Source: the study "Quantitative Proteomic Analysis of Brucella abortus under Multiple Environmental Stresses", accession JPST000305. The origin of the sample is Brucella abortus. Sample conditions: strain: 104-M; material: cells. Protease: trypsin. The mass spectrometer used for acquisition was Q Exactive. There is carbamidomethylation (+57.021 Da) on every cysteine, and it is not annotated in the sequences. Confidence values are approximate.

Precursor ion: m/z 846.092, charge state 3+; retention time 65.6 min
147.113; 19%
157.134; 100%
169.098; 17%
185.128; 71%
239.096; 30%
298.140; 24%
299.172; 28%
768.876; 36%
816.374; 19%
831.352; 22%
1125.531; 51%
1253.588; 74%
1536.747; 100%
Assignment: AIGNPAELSFPSVGAYDGMHVIYK - 60%
Observed mass: 2535.254 Da
Identified fragments: 147.11: y1; 157.13: a2; 169.10: internal PA; 185.13: b2; 298.14: internal PAE; 768.88: y14 2+; 1125.53: y9; 1253.59: y11; 1536.75: y14